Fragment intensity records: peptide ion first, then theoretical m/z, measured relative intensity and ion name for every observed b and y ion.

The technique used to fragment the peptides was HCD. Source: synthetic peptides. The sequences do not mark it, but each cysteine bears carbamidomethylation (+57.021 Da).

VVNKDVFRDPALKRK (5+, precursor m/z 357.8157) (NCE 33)
147.113 = 666 <y1+>;
272.700 = 60 <y4++>;
303.214 = 389 <y2+>;
308.219 = 135 <y5++>;
320.187 = 140 <b8+++>;
356.745 = 999 <y6++>;
431.309 = 576 <y3+>;
452.254 = 304 <b12+++>;
491.628 = 82 <y12+++>;
492.309 = 64 <y8++>;
494.952 = 336 <b13+++>;
544.393 = 793 <y4+>;
565.843 = 331 <y9++>;
615.378 = 378 <y10++>;
615.430 = 453 <y5+>;
672.891 = 939 <y11++>;
677.878 = 64 <b12++>;
712.483 = 657 <y6+>;
736.938 = 86 <y12++>;
741.925 = 56 <b13++>;
827.510 = 54 <y7+>

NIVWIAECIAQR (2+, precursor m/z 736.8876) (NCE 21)
175.119 = 117 <y1+>;
228.134 = 777 <b2+>;
303.178 = 221 <y2+>;
327.203 = 947 <b3+>;
374.215 = 252 <y3+>;
480.750 = 16 <y8++>;
487.299 = 84 <y4+>;
513.282 = 503 <b4+>;
573.790 = 162 <y9++>;
623.324 = 342 <y10++>;
626.366 = 338 <b5+>;
647.329 = 205 <y5+>;
679.866 = 13 <y11++>;
697.403 = 135 <b6+>;
776.372 = 382 <y6+>;
826.446 = 77 <b7+>;
847.409 = 953 <y7+>;
960.493 = 616 <y8+>;
986.476 = 42 <b8+>;
1099.560 = 61 <b9+>;
1146.572 = 999 <y9+>;
1170.598 = 80 <b10+>;
1245.641 = 420 <y10+>;
1298.656 = 32 <b11+>

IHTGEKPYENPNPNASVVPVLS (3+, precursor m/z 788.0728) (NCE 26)
106.050 = 10 <y1+>;
110.071 = 4 <H immonium>;
219.134 = 264 <y2+>;
251.150 = 89 <b2+>;
352.198 = 21 <b3+>;
415.255 = 702 <y4+>;
514.324 = 64 <y5+>;
538.262 = 28 <b5+>;
666.357 = 37 <b6+>;
690.831 = 84 <b12++>;
739.357 = 16 <b13++>;
796.379 = 58 <b14++>;
831.897 = 187 <b15++>;
875.413 = 235 <b16++>;
924.947 = 463 <b17++>;
974.482 = 999 <b18++>;
1023.008 = 52 <b19++>;
1055.516 = 30 <b9+>;
1056.534 = 28 <y20++>;
1072.542 = 259 <b20++>;
1169.559 = 71 <b10+>;
1380.654 = 72 <b12+>

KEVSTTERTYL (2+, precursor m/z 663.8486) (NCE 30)
132.102 = 26 <y1+>;
258.145 = 132 <b2+>;
295.165 = 50 <y2+>;
357.213 = 373 <b3+>;
396.213 = 27 <y3+>;
444.245 = 65 <b4+>;
516.770 = 65 <b9++>;
545.293 = 42 <b5+>;
552.314 = 102 <y4+>;
598.301 = 260 <b10++>;
646.341 = 101 <b6+>;
681.357 = 81 <y5+>;
782.404 = 222 <y6+>;
883.452 = 255 <y7+>;
970.484 = 966 <y8+>;
1069.552 = 999 <y9+>;
1198.595 = 652 <y10+>

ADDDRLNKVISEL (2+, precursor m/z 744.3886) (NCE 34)
132.102 = 131 <y1+>;
187.071 = 219 <b2+>;
261.145 = 138 <y2+>;
302.098 = 69 <b3+>;
348.177 = 270 <y3+>;
400.680 = 26 <b7++>;
417.125 = 42 <b4+>;
461.261 = 63 <y4+>;
464.728 = 233 <b8++>;
514.262 = 999 <b9++>;
536.330 = 47 <y9++>;
560.329 = 10 <y5+>;
570.804 = 333 <b10++>;
573.226 = 192 <b5+>;
593.843 = 77 <y10++>;
614.320 = 102 <b11++>;
651.357 = 67 <y11++>;
678.841 = 81 <b12++>;
686.310 = 150 <b6+>;
800.353 = 601 <b7+>;
928.448 = 830 <b8+>;
1027.517 = 528 <b9+>;
1140.601 = 265 <b10+>;
1227.633 = 31 <b11+>;
1356.675 = 20 <b12+>

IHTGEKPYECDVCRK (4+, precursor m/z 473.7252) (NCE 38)
147.113 = 72 <y1+>;
232.126 = 67 <y3++>;
251.150 = 952 <b2+>;
281.660 = 427 <y4++>;
303.214 = 135 <y2+>;
339.174 = 35 <y5++>;
352.198 = 95 <b3+>;
409.219 = 31 <b4+>;
409.515 = 106 <y9+++>;
419.189 = 203 <y6++>;
463.245 = 999 <y3+>;
463.740 = 22 <b8++>;
483.710 = 142 <y7++>;
514.234 = 25 <y12+++>;
528.261 = 25 <b9++>;
538.262 = 74 <b5+>;
547.917 = 23 <y13+++>;
562.313 = 486 <y4+>;
565.242 = 370 <y8++>;
593.603 = 25 <y14+++>;
613.768 = 539 <y9++>;
666.357 = 18 <b6+>;
677.340 = 379 <y5+>;
677.816 = 89 <y10++>;
742.337 = 11 <y11++>;
770.848 = 42 <y12++>;
837.371 = 489 <y6+>;
966.413 = 383 <y7+>;
1129.476 = 189 <y8+>;
1226.529 = 236 <y9+>

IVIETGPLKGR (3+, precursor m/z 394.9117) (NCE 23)
175.119 = 63 <y1+>;
213.160 = 150 <b2+>;
314.200 = 11 <y6++>;
364.724 = 112 <y7++>;
429.246 = 121 <y8++>;
485.788 = 999 <y9++>;
535.322 = 286 <y10++>;
570.372 = 21 <y5+>;
613.356 = 76 <b6+>;
627.394 = 39 <y6+>;
728.441 = 126 <y7+>;
857.484 = 49 <y8+>

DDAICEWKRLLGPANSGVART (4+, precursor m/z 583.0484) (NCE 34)
120.066 = 571 <y1+>;
223.640 = 59 <y4++>;
231.061 = 506 <b2+>;
276.167 = 66 <y2+>;
295.666 = 56 <y6++>;
302.098 = 633 <b3+>;
347.204 = 999 <y3+>;
415.182 = 132 <b4+>;
446.272 = 388 <y4+>;
503.294 = 762 <y5+>;
590.326 = 495 <y6+>;
639.004 = 71 <y17+++>;
700.377 = 115 <y19+++>;
704.369 = 158 <y7+>;
729.364 = 84 <b12++>;
775.406 = 73 <y8+>;
813.409 = 165 <b14++>;
870.430 = 216 <b15++>;
958.002 = 43 <y17++>

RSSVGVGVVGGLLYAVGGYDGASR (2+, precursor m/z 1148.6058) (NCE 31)
175.119 = 115 <y1+>;
244.140 = 23 <b2+>;
390.210 = 999 <y4+>;
505.237 = 36 <y5+>;
586.331 = 25 <b6+>;
782.343 = 60 <y8+>;
841.489 = 35 <b9+>;
898.510 = 25 <b10+>;
952.448 = 38 <y10+>;
955.532 = 37 <b11+>;
1068.616 = 32 <b12+>;
1115.512 = 40 <y11+>;
1228.596 = 32 <y12+>;
1344.763 = 45 <b14+>;
1415.801 = 33 <b15+>;
1455.723 = 55 <y15+>;
1514.869 = 56 <b16+>;
1554.791 = 39 <y16+>;
1710.881 = 26 <y18+>;
1907.002 = 251 <b20+>;
1966.039 = 27 <y21+>